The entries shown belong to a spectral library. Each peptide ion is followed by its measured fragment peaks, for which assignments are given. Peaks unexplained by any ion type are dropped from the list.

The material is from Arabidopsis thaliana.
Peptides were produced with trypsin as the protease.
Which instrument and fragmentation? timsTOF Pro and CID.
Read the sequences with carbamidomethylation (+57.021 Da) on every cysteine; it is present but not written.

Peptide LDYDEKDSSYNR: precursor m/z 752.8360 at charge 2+
mz = 499.737 | rel = 2 | ion = y8²⁺; mz = 539.263 | rel = 2 | ion = y4; mz = 636.260 | rel = 1 | ion = b5; mz = 687.284 | rel = 2 | ion = y11-H2O²⁺; mz = 723.305 | rel = 1 | ion = y6-H2O; mz = 741.326 | rel = 6 | ion = y6; mz = 869.424 | rel = 6 | ion = y7; mz = 1113.485 | rel = 1 | ion = y9; mz = 1276.565 | rel = 16 | ion = y10; mz = 1391.574 | rel = 10 | ion = y11;
mz = 1504.676 | rel = 100 | ion = parent
Certainty: 0.99

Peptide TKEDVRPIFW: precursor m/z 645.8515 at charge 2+
mz = 341.190 | rel = 12 | ion = b3-H2O; mz = 352.168 | rel = 12 | ion = y2; mz = 359.192 | rel = 11 | ion = b3; mz = 534.807 | rel = 15 | ion = b9-H2O²⁺; mz = 562.316 | rel = 21 | ion = y4; mz = 595.333 | rel = 42 | ion = y9²⁺; mz = 637.331 | rel = 11 | ion = parent-NH3²⁺; mz = 932.507 | rel = 60 | ion = y7; mz = 939.536 | rel = 18 | ion = b8; mz = 1061.551 | rel = 100 | ion = y8;
mz = 1086.604 | rel = 47 | ion = b9; mz = 1189.658 | rel = 87 | ion = y9
Certainty: 0.99